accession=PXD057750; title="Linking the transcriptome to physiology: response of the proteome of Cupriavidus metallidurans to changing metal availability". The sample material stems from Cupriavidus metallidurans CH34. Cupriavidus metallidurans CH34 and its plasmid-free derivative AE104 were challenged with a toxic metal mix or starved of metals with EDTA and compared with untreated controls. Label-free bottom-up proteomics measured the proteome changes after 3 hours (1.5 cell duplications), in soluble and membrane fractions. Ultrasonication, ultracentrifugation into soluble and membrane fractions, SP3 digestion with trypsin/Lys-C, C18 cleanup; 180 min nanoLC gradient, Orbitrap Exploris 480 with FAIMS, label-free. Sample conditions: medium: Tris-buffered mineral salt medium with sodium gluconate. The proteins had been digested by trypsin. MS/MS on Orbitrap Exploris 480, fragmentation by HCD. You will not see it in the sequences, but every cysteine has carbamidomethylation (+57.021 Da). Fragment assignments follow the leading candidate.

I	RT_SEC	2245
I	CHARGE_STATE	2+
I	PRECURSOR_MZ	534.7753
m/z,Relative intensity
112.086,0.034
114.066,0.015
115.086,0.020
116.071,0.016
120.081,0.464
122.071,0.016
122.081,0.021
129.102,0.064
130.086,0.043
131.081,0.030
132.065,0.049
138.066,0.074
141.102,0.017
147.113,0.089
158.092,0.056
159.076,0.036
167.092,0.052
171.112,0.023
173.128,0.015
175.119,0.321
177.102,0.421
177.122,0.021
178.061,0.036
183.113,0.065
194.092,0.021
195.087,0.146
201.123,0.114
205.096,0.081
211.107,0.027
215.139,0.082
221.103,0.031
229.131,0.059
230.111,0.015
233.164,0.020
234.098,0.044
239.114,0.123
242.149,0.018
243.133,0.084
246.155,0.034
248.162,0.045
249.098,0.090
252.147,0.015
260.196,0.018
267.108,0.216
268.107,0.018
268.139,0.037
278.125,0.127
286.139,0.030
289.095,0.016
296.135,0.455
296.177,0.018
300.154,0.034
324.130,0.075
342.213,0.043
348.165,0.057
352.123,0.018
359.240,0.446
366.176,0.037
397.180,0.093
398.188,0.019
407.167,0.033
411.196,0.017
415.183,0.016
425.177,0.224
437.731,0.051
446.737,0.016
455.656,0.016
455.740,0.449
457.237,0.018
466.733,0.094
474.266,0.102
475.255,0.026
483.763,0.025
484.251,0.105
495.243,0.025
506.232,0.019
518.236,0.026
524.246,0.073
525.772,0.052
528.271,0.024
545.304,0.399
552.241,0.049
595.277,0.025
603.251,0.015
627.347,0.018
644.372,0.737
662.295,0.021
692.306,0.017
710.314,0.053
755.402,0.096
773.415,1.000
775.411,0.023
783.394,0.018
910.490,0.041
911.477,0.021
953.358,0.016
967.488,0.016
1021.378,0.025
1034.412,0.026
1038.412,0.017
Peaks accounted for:
  175.119 y1 +R
  246.155 y2 +A
  359.240 y3 +L
  474.266 y4 +D
  545.304 y5 +A
  644.372 y6 +V
  773.415 y7 +E
  455.740 y8++ +H
  967.488 y9 +G
  484.251 y9++
  159.076 b2 +TG
  296.135 b3 +H
  425.177 b4 +E
  524.246 b5 +V
  595.277 b6 +A
  710.314 b7 +D
  158.092 y1-NH3
  229.131 y2-NH3
  342.213 y3-NH3
  457.237 y4-NH3
  627.347 y6-NH3
  755.402 y7-H2O
  446.737 y8-H2O++
  278.125 b3-H2O
  407.167 b4-H2O
  506.232 b5-H2O
  692.306 b7-H2O
  131.081 a2
  268.139 a3
  397.180 a4
  525.772 parent-H2O++
  167.092 int GH-CO
  171.112 int VA
  195.087 int GH
  239.114 int HE-CO
  249.098 int HE-H2O
  267.108 int HE
  286.139 int VAD
  300.154 int EVA
  324.130 int GHE
  348.165 int HEV-H2O
  366.176 int HEV
  415.183 int EVAD
  112.086 R-NH3 immonium
Proposed peptides:
1. TGHEVADLAR (confident)
PTMs: none
Chemical formula: C44H73N15O16
Precursor error: +0.1 ppm
Observed mass: 1067.536 Da
Peptide ends: one end was not made by the enzyme
Stretches of unproven order: none